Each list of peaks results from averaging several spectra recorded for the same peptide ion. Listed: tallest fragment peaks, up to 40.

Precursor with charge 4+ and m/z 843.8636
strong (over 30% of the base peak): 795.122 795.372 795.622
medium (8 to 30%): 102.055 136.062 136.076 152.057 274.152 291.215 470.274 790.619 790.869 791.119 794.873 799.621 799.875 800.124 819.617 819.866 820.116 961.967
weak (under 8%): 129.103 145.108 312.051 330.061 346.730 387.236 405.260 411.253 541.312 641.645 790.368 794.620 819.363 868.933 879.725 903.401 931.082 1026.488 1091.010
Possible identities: {"[iTRAQ4plex]-STS[Phospho]AASTSDEISGSEGPSTESTSTGNQGEDK[iTRAQ4plex]": "15%", "[iTRAQ4plex]-STSAAS[Phospho]TSDEISGSEGPSTESTSTGNQGEDK[iTRAQ4plex]": "10%", "[iTRAQ4plex]-S[Phospho]TSAASTSDEISGSEGPSTESTSTGNQGEDK[iTRAQ4plex]": "10%", "[iTRAQ4plex]-ST[Phospho]SAASTSDEISGSEGPSTESTSTGNQGEDK[iTRAQ4plex]": "10%"}
The doubt is over which residue is modified.
Peak assignments for the first candidate:
mz,ion
102.055,imm(E)
145.108,tag ion
291.215,y1
819.363,prec-H3PO4(4+)
819.617,prec-H3PO4(4+) iso1
819.866,prec-H3PO4(4+) iso2
820.116,prec-H3PO4(4+) iso3

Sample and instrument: This sample is of Plasmodium falciparum origin. Fragmentation type: HCD.